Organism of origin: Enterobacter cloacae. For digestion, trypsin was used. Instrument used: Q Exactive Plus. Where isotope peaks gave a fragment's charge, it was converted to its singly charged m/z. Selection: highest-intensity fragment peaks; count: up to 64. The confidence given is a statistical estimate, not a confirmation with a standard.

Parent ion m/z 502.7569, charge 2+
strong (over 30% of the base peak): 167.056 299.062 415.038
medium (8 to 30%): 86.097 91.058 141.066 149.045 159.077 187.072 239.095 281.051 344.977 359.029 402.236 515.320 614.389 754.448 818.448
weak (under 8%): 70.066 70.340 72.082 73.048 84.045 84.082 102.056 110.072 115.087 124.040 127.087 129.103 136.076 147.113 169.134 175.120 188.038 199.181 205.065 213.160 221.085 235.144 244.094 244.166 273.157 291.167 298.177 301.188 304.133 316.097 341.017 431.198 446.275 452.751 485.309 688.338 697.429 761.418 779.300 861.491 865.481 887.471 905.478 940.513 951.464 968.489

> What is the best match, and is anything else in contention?
GEGM[+15.9949]VLTGPK
ID confidence: high
Also possible: none close

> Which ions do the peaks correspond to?
754.448: y8-CH4SO; 159.077: a2; 614.389: y6; 818.448: y8; 515.320: y5; 187.072: b2; 86.097: L/I immonium; 402.236: y4; 301.188: y3; 70.066: P immonium; 84.082: K-NH3 immonium; 129.103: y1-H2O; 244.094: b3; 72.082: V immonium; 244.166: y2; 102.056: E immonium; 697.429: y7-CH4SO; 84.045: E-H2O immonium; 761.418: y7; 147.113: y1; 304.133: GM[+15.9949]V internal

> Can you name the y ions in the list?
y1, y2, y3, y4, y5, y6, y7 and y8.

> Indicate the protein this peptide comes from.
DNA-directed RNA polymerase subunit beta' (rpoC, A0A7H8UAG5), residues 522 to 531.

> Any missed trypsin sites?
No missed sites.